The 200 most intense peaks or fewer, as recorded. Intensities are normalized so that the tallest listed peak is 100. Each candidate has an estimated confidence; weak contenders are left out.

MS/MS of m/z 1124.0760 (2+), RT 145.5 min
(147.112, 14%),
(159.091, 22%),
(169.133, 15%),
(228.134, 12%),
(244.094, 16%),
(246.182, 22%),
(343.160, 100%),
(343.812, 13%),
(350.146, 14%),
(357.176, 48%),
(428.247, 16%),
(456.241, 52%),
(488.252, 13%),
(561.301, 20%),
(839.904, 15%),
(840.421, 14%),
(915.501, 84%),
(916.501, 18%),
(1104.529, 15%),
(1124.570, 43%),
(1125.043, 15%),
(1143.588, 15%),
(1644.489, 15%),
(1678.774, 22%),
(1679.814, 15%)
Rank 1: IDGAVIPDHWLDPSAVWEVK
Chance of being right: 0.90
Mods: none
Precursor mass error: +0.1 ppm
Matched intensity: 72%
Bond coverage: 8 of 19
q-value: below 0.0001
Source protein: DNA ligase 1 (LIG1, P18858)
Residues: 826-845
Stretches of unproven order: I1-A4, P7-W10, L11-D12, P13-V16, W17-E18
Assigned peaks:
147.112: y1
159.091: Imm-W
228.134: internal GAV
246.182: y2
343.160: internal DGAV
350.146: internal PDH
357.176: b4
428.247: a5
456.241: b5
561.301: y4
839.904: y14++
915.501: y8
916.501: y8 iso1
1104.529: b10
1143.588: y10

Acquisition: organism=Homo sapiens. Experimental condition: strain: U2OS; material: cells. The peptides result from digestion with trypsin. Mass spectrometer: Q Exactive.